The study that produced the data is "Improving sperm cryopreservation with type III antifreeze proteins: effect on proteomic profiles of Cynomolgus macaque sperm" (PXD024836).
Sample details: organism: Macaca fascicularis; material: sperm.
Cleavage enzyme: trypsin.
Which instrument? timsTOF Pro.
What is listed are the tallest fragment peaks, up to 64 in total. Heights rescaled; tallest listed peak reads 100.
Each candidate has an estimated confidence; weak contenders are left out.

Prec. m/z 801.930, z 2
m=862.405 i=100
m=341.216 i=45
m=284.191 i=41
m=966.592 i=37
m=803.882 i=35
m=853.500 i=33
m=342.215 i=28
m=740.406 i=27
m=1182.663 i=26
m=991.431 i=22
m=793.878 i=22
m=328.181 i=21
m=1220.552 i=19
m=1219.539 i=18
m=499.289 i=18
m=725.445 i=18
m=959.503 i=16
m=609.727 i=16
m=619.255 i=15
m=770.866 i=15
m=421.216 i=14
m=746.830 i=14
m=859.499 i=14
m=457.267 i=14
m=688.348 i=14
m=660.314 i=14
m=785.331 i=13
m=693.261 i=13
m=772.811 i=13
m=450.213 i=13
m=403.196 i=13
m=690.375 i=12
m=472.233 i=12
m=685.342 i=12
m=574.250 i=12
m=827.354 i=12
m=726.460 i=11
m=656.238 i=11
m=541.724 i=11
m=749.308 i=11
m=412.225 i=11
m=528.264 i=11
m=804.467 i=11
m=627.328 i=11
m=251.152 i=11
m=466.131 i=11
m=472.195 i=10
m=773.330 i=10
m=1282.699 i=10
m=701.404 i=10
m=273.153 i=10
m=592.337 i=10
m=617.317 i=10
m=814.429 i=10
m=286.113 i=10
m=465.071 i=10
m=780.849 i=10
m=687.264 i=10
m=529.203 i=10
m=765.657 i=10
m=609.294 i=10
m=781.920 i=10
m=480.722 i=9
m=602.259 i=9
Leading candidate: FSSVSEIQGITLPPK 0.90
Mods: none | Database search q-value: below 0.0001 | Order taken from the database: F1-V4, S5-E6, G9-L12, P13-K15
Peak annotations: 341.22 y3+, 403.20 b4-H2O+, 421.22 b4+, 619.26 b6-H2O+, 725.45 y7+, 853.50 y8+, 966.59 y9+, 1182.66 y11+